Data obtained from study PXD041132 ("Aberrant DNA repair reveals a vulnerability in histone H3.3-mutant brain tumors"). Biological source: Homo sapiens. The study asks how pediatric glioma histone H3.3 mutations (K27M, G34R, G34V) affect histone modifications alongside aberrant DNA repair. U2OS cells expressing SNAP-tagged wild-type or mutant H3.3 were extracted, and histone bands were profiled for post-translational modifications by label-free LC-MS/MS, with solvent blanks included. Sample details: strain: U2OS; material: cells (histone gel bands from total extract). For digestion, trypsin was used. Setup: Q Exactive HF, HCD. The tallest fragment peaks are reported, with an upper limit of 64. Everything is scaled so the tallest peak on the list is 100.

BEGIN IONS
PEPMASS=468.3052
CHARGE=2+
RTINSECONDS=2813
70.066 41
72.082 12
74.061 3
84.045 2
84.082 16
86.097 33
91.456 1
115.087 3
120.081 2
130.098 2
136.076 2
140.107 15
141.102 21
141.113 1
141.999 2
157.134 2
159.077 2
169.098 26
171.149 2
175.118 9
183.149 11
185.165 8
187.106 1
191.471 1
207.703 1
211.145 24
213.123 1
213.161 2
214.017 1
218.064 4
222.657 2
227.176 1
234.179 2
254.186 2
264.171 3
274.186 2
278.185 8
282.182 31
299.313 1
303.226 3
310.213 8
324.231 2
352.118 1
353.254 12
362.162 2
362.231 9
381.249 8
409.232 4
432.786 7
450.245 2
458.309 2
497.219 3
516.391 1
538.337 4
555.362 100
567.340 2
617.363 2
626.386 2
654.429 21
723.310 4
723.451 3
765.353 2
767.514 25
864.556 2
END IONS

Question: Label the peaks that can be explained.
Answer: 175.118: y1, 274.186: y2, 458.309: y3, 555.362: y4, 278.185: y4^2+, 654.429: y5, 767.514: y6, 864.556: y7, 432.786: y7^2+, 169.098: b2, 282.182: b3, 381.249: b4, 538.337: y4-NH3, 264.171: b3-H2O, 141.102: a2, 254.186: a3, 353.254: a4, 183.149: internal PL-CO, 185.165: internal LV-CO, 211.145: internal PL, 213.161: internal LV, 310.213: internal PLV, 70.066: imm. P, 72.082: imm. V, 86.097: imm. L/I

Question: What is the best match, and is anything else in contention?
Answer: APLVPK(+56.03)VR (confidence 90%)

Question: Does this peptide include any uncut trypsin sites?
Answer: Zero missed sites.

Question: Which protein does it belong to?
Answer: Large ribosomal subunit protein uL16m (MRPL16, Q9NX20), residues 56 to 63.